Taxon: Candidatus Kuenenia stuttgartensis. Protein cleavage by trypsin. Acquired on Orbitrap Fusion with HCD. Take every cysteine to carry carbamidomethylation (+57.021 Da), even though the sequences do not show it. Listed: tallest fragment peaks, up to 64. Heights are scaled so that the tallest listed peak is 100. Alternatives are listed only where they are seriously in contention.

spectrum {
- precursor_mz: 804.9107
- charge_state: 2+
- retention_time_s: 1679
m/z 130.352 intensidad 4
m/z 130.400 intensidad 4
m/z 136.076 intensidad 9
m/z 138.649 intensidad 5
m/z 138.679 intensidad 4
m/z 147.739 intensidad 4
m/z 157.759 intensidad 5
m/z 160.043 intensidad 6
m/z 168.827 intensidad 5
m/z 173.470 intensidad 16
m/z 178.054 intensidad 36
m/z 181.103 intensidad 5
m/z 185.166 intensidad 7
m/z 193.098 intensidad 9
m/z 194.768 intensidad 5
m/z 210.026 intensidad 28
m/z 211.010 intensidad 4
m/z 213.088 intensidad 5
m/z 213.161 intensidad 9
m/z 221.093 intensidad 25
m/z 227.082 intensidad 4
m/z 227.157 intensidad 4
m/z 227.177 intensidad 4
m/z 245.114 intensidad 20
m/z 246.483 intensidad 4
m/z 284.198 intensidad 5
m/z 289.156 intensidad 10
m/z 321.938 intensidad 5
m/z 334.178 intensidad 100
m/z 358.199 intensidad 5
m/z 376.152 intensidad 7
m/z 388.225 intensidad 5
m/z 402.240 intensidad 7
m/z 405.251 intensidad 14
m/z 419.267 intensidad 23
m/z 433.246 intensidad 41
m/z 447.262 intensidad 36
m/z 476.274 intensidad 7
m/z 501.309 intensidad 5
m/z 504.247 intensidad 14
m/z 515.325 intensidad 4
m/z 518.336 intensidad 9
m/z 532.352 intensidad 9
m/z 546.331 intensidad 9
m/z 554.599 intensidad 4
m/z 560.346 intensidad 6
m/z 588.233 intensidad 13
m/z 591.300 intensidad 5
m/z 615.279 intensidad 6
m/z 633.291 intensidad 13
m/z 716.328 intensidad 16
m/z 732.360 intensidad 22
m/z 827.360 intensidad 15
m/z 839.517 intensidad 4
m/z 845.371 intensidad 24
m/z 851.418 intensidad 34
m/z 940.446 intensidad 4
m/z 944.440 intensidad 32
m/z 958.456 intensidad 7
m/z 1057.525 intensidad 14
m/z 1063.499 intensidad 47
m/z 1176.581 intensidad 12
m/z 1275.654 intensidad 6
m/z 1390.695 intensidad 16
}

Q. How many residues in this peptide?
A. It contains 14 residues.

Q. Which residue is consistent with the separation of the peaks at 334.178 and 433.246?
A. The difference is 99.068, which corresponds to valine (V), residue mass 99.068.

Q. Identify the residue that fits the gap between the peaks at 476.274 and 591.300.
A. Between the peaks lies a gap of 115.026, matching aspartate (D), for which the residue mass is 115.027.

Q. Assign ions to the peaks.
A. 476.274 [y4], 591.300 [y5 +D], 851.418 [y7 +PY], 1063.499 [y9 +PD], 1176.581 [y10 +L], 1275.654 [y11 +V], 221.093 [b2 +GY], 334.178 [b3 +I], 433.246 [b4 +V], 546.331 [b5 +L], 1390.695 [b12], 193.098 [a2], 405.251 [a4], 518.336 [a5], 376.152 [internal DPY], 504.247 [internal PYDK], 588.233 [internal PDPYD], 633.291 [internal PYDKE], 716.328 [internal PDPYDK], 732.360 [internal PYDKEV], 136.076 [imm. Y]

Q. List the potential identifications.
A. GYIVLPDPYDKEVT - firm

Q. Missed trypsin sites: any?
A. Total missed: 1 (after K11).